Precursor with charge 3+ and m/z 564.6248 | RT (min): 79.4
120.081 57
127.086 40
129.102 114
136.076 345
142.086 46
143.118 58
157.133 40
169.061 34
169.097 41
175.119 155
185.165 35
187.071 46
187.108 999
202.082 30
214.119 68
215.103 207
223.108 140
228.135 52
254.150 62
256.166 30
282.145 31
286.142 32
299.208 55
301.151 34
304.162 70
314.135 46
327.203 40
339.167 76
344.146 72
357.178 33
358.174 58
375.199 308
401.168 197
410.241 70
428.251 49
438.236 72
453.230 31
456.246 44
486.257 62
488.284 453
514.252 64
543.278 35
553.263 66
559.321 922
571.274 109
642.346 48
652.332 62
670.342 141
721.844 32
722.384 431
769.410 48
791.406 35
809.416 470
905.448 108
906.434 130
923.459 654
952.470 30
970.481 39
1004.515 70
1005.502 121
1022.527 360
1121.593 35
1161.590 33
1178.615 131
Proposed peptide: DVEGIGVVNSYALAER
How sure: 99%
Mods: none; Bond coverage: 14 of 15; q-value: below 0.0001; Protein: Protein TRIGALACTOSYLDIACYLGLYCEROL 2 (KIW84_020685, A0A9D5B2Y1); Protein positions: 254-269; Species: Pisum sativum; Neutral mass: 1690.853 Da
Fragment annotation:
m/z 136.076: Imm-Y
m/z 169.061: int(EG-H2O)
m/z 175.119: y1
m/z 187.071: int(EG)
m/z 187.108: a2
m/z 202.082: int(NS)
m/z 214.119: int(VN)
m/z 215.103: b2
m/z 228.135: int(GIG)
m/z 256.166: int(GVV)
m/z 286.142: int(VEG)
m/z 301.151: int(VNS)
m/z 304.162: y2
m/z 327.203: int(GIGV)
m/z 344.146: b3
m/z 357.178: int(EGIG)
m/z 358.174: y3-NH3
m/z 375.199: y3
m/z 401.168: b4
m/z 453.230: y8-H2O^2
m/z 486.257: a5
m/z 488.284: y4
m/z 514.252: b5
m/z 543.278: a6
m/z 553.263: b6-H2O
m/z 559.321: y5
m/z 571.274: b6
m/z 642.346: a7
m/z 652.332: b7-H2O
m/z 670.342: b7
m/z 722.384: y6
m/z 769.410: b8
m/z 791.406: y7-H2O
m/z 809.416: y7
m/z 905.448: y8-H2O
m/z 906.434: y8-NH3
m/z 923.459: y8
m/z 952.470: b10-H2O
m/z 970.481: b10
m/z 1004.515: y9-H2O
m/z 1005.502: y9-NH3
m/z 1022.527: y9
m/z 1121.593: y10
m/z 1161.590: y11-NH3
m/z 1178.615: y11

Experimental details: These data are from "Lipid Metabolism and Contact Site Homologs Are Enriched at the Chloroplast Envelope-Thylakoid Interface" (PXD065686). The sample was taken from Lathyrus oleraceus. Conditions of this sample: material: chloroplast membrane fraction; extract: sucrose gradient membrane fraction, in-gel tryptic digest. Proteolysis was carried out with trypsin. Instrument for these spectra: Orbitrap Eclipse.